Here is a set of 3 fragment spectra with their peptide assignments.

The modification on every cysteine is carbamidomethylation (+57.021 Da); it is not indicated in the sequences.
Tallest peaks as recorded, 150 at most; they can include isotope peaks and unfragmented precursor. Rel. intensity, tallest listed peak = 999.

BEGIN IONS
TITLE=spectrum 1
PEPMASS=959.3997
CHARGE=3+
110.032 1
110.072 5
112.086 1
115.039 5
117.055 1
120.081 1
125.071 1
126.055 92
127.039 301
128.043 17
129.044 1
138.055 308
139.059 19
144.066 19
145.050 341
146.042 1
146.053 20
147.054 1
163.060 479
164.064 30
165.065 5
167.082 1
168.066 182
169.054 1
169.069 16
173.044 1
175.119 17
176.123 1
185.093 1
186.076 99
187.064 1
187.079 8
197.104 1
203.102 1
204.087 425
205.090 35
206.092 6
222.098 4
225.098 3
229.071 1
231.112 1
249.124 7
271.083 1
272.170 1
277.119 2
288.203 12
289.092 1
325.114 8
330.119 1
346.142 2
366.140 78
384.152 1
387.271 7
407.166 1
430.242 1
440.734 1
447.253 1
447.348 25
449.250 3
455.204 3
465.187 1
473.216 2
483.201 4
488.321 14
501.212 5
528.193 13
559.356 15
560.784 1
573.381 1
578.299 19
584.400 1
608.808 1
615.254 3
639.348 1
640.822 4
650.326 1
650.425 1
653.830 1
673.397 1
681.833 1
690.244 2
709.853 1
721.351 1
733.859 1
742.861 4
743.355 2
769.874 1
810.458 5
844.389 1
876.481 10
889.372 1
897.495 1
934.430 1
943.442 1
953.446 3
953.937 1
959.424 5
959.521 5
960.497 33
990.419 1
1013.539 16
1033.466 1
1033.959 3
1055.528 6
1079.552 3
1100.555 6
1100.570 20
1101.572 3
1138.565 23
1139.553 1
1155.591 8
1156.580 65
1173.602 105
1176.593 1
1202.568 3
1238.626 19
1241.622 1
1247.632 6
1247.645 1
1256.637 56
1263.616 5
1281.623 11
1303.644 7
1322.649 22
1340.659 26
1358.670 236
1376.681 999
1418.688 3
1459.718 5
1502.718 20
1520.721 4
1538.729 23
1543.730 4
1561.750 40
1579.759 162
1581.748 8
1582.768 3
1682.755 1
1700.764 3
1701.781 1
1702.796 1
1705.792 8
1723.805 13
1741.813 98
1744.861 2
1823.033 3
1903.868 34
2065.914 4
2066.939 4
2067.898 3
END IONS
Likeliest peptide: EFSHN[Glycan:HexNAc2Hex8]ATVLR (probable)
Mods: an N-glycan of composition HexNAc2Hex8 on N5
Calculated mass: 2875.1752 Da
Assigned peaks: 1376.681 = Y1, 204.087 = HexNAc oxonium, 138.055 = HexNAc fragment oxonium, 168.066 = HexNAc-2H2O oxonium, 1579.759 = Y2, 1173.602 = Y0, 186.076 = HexNAc-H2O oxonium, 1741.813 = Y3, 366.140 = HexHexNAc oxonium, 205.090 = HexNAc oxonium M+1, 1903.868 = Y4, 139.059 = HexNAc fragment oxonium M+1, 144.066 = HexNAc fragment oxonium, 175.119 = y1, 169.069 = HexNAc-2H2O oxonium M+1, 559.356 = y5, 488.321 = y4, 528.193 = Hex2HexNAc oxonium, 288.203 = y2, 187.079 = HexNAc-H2O oxonium M+1, 206.092 = HexNAc oxonium M+2, 225.098 = SH internal, 197.104 = SH-CO internal, 176.123 = y1 M+1, 112.086 = imm. R-NH3

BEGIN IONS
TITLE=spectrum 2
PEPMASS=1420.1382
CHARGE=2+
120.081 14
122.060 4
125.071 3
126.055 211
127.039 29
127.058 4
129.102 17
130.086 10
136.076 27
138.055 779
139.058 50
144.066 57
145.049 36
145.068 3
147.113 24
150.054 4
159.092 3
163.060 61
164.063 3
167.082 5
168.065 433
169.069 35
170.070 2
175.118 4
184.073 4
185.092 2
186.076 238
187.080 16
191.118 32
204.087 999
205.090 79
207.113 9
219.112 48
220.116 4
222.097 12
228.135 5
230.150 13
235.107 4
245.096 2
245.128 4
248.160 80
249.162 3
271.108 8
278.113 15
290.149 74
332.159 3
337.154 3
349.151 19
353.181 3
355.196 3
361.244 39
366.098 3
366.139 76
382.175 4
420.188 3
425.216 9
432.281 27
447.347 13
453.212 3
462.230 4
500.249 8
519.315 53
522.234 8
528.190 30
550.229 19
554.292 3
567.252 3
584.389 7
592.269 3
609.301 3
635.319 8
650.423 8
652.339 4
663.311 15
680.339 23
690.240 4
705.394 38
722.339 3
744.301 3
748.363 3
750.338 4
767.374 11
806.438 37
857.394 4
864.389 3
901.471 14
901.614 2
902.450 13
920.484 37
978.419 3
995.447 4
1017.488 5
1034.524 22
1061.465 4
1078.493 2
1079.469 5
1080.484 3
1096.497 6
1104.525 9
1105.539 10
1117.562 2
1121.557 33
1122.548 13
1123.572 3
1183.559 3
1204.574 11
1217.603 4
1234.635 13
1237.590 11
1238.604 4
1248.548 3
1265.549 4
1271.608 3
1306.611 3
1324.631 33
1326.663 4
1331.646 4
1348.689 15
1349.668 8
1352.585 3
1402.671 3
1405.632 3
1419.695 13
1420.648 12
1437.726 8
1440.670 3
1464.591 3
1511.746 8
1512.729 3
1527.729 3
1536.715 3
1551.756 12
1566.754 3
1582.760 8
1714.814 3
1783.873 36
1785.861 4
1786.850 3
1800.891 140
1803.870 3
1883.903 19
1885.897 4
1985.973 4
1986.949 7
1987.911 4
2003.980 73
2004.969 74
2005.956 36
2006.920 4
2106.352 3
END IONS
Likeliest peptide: AFAYNLSNNTWSAITK plus an N-glycan near 1038 Da; its composition is open (probable)
Assigned peaks: 204.087 = HexNAc oxonium, 138.055 = HexNAc fragment oxonium, 168.065 = HexNAc-2H2O oxonium, 186.076 = HexNAc-H2O oxonium, 1800.891 = Y0, 248.160 = y2, 205.090 = HexNAc oxonium M+1, 366.139 = HexHexNAc oxonium, 290.149 = b3, 2004.969 = Y1 M+1, 2003.980 = Y1, 144.066 = HexNAc fragment oxonium, 519.315 = y5, 139.058 = HexNAc fragment oxonium M+1, 219.112 = b2, 361.244 = y3, 705.394 = y6, 920.484 = y8, 806.438 = y7, 2005.956 = Y1 M+2, 169.069 = HexNAc-2H2O oxonium M+1, 1121.557 = y10, 191.118 = a2, 528.190 = Hex2HexNAc oxonium, 136.076 = imm. Y, 432.281 = y4, 147.113 = y1, 680.339 = b6, 1034.524 = y9, 349.151 = AYN internal, 550.229 = b5-NH3, 129.102 = y1-H2O, 187.080 = HexNAc-H2O oxonium M+1, 1348.689 = y12, 663.311 = b6-NH3, 278.113 = YN internal, 120.081 = imm. F, 230.150 = y2-H2O, 1234.635 = y11, 767.374 = b7, 130.086 = y1-NH3, 207.113 = AY-CO internal, 228.135 = NL internal, 235.107 = AY internal, 382.175 = FAY internal, 220.116 = b2 M+1, 249.162 = y2 M+1, 145.068 = HexNAc fragment oxonium M+1, 170.070 = HexNAc-2H2O oxonium M+2

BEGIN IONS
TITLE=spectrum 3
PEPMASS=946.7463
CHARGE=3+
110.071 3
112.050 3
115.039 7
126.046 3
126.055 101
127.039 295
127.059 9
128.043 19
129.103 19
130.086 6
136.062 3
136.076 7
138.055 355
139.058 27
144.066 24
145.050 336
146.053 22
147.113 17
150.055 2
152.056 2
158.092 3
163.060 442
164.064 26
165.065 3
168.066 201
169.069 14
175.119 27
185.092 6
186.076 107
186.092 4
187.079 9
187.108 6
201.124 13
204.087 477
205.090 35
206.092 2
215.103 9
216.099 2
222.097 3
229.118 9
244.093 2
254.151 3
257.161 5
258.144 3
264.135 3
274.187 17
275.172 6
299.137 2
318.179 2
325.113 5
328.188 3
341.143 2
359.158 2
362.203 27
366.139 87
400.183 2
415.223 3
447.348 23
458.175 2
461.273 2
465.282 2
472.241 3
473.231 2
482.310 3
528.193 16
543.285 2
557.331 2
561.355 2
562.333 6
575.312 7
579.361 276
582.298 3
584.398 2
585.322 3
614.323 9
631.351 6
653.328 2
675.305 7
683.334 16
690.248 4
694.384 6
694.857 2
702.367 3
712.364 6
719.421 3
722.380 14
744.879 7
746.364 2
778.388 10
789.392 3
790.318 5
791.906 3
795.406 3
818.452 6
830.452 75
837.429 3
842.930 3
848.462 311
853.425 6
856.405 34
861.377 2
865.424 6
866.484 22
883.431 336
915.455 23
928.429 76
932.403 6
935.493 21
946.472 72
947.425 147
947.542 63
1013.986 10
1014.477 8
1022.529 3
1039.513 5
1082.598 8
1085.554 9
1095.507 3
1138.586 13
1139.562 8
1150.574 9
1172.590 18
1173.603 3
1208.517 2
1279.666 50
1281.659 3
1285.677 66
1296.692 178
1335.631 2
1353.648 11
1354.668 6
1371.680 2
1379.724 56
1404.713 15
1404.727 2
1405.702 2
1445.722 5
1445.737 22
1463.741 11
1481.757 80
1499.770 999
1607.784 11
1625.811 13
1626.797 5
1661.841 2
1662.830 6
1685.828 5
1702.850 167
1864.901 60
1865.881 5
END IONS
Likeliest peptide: VDLSGLHN[Glycan:HexNAc2Hex7]VSQK isolated at M+1 (probable)
Mods: an N-glycan of composition HexNAc2Hex7 on N8
Calculated mass: 2836.2119 Da
Assigned peaks: 1499.770 = Y1, 204.087 = HexNAc oxonium, 138.055 = HexNAc fragment oxonium, 168.066 = HexNAc-2H2O oxonium, 1296.692 = Y0, 1702.850 = Y2, 186.076 = HexNAc-H2O oxonium, 366.139 = HexHexNAc oxonium, 1864.901 = Y3, 205.090 = HexNAc oxonium M+1, 362.203 = y3, 139.058 = HexNAc fragment oxonium M+1, 144.066 = HexNAc fragment oxonium, 935.493 = b9, 129.103 = y1-H2O, 147.113 = y1, 528.193 = Hex2HexNAc oxonium, 722.380 = b7, 169.069 = HexNAc-2H2O oxonium M+1, 201.124 = LS internal, 229.118 = DL internal, 187.079 = HexNAc-H2O oxonium M+1, 187.108 = VS internal, 694.384 = a7, 257.161 = y2-H2O, 258.144 = LSG internal, 206.092 = HexNAc oxonium M+2, 216.099 = SQ internal

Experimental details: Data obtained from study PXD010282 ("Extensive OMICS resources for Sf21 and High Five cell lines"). Species listed for the study: Spodoptera frugiperda and Trichoplusia ni. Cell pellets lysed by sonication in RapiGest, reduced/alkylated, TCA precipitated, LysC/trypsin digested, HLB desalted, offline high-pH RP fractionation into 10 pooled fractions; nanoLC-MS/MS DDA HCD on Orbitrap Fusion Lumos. Digested with trypsin. The software merged each recognised isotope cluster into one peak at charge 1.